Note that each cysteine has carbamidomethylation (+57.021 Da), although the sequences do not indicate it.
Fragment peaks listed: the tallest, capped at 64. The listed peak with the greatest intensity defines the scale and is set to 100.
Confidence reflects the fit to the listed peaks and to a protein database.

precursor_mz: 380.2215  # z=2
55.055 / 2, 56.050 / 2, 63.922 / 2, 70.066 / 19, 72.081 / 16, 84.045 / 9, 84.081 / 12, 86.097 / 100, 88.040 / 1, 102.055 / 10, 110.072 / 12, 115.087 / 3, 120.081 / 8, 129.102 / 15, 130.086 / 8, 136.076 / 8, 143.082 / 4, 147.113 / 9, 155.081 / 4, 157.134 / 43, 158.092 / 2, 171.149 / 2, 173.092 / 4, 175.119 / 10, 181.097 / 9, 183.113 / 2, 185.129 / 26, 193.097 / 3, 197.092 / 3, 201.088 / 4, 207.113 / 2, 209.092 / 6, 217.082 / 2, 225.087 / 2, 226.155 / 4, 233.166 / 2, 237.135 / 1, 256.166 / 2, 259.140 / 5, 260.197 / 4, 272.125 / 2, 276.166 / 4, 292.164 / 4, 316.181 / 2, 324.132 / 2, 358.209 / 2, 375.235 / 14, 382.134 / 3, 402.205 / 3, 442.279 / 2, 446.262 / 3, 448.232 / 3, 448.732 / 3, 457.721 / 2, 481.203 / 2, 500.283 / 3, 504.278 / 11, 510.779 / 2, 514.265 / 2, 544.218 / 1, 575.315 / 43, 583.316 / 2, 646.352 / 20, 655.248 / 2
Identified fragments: 175.119 y1; 276.166 y2; 375.235 y3; 504.278 y4; 575.315 y5; 646.352 y6; 185.129 b2; 256.166 b3; 158.092 y1-NH3; 259.140 y2-NH3; 358.209 y3-NH3; 157.134 a2; 115.087 internal AA-CO; 143.082 internal AA; 173.092 internal AE-CO; 201.088 internal AE; 272.125 internal AAE; 72.081 immonium V; 84.045 immonium E-H2O; 86.097 immonium L/I; 102.055 immonium E
Matches:
1. LAAEVTR [99%]
Modifications: none
Chemical formula: C32H58N10O11
Protein match: 3-methyl-2-oxobutanoate hydroxymethyltransferase (panB, D8DSU4)
Protein positions: 196-202
Measured neutral mass: 758.428 Da

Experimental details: Species: Segatella baroniae B14. Sample conditions: strain: B14; material: cells; medium: M2-B. Protease: trypsin. Acquired on Q Exactive HF with HCD.